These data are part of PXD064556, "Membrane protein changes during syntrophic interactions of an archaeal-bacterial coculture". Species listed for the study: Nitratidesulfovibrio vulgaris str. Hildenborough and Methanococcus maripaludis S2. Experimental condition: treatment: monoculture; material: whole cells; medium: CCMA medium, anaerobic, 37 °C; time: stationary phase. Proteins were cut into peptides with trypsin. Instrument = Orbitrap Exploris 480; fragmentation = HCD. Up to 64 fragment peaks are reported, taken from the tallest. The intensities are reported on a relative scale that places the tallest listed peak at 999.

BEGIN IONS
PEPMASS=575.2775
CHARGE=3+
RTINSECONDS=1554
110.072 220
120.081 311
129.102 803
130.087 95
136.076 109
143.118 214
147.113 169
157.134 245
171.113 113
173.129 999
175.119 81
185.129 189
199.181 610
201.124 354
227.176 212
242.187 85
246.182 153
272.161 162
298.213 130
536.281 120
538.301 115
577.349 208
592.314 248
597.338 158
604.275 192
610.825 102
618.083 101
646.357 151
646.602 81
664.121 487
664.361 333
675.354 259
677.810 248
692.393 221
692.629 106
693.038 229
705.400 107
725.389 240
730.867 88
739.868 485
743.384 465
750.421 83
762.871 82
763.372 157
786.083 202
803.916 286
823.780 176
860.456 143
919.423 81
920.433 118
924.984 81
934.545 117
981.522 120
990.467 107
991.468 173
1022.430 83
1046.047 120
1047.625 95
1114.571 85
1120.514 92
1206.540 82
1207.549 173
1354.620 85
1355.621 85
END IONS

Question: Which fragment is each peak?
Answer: 175.119 [y1 +R], 538.301 [y4 +SLY], 675.354 [y5 +H], 919.423 [y7 +DE], 990.467 [y8 +A], 1206.540 [y10 +SE], 201.124 [b2 +TV], 272.161 [b3 +A], 920.433 [b9], 173.129 [a2], 110.072 [Imm-H], 120.081 [Imm-F], 136.076 [Imm-Y]

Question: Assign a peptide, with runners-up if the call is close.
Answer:
1. TVAVFSEADEHSLYR [90%]

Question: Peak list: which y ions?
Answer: y1, y4, y5, y7, y8 and y10.

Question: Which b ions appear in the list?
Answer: b2, b3 and b9.